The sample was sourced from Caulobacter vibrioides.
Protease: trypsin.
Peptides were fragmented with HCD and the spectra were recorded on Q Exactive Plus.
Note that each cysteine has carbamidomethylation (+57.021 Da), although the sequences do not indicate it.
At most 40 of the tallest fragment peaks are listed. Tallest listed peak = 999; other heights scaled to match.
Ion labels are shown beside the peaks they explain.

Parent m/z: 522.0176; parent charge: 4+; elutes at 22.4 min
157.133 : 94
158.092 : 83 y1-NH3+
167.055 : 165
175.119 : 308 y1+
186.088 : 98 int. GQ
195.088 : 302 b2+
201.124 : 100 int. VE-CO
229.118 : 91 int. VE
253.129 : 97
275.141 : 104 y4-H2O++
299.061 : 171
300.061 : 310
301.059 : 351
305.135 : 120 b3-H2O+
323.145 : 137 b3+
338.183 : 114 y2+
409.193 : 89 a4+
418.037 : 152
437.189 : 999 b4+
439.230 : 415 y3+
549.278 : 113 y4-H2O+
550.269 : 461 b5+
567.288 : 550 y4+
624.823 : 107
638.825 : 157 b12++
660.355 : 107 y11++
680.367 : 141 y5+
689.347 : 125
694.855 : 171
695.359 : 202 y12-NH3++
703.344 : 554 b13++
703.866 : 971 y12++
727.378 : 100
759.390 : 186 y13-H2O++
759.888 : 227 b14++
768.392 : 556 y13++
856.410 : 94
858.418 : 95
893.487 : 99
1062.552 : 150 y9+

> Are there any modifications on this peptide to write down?
No, none to report.

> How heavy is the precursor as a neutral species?
Neutral mass = 4 × (m/z − 1.00728) = 2084.041 Da.

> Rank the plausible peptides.
HGQNLESTRPGVEIQTYR, secure, 99%

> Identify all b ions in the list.
b2, b3, b4, b5, b12, b13 and b14.

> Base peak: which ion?
At m/z 437.189 the ion is b4+, which denotes the first 4 residues (HGQN), charge 1+.

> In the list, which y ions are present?
y1, y2, y3, y4, y5, y9, y11, y12 and y13.